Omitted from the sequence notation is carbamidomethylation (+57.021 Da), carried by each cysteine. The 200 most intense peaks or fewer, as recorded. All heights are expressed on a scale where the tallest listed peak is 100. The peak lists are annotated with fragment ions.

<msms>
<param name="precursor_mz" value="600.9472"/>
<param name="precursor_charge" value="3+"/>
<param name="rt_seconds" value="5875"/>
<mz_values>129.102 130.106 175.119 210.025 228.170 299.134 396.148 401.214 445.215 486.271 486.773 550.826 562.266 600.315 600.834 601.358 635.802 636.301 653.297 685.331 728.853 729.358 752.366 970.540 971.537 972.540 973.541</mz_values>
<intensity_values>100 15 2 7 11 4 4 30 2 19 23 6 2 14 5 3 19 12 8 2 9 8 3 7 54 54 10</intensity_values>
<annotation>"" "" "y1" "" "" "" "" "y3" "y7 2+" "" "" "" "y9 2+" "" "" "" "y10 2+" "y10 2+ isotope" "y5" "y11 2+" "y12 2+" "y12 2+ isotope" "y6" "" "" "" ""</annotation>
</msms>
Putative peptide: ESGASVFAYHVHDPER 0.90; alternatively TDGASVFAYHVHDPER 0.05
The fragments do not clearly separate these candidates.
Modified residues: none; Elemental formula: C79H113N23O26; Monoisotopic mass: 1799.8227 Da; Bonds covered: 9 of 15; Source protein: Glucose-1-phosphate thymidylyltransferase (rfbA, Q88LZ3); Protein positions: 129-144; Observed mass: 1799.820 Da; Residues whose order the peaks leave open: E1-A4, A8-Y9, H12-D13, P14-E15

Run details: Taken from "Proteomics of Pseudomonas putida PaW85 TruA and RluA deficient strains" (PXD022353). This sample is of Pseudomonas putida KT2440 origin. Sample details: strain: PaW85 (KT2440 isogenic); material: whole cells; genotype: rluA deletion; medium: M9 glucose + casamino acids; time: mid-log phase. The digestion used trypsin. Data were collected on LTQ Orbitrap XL.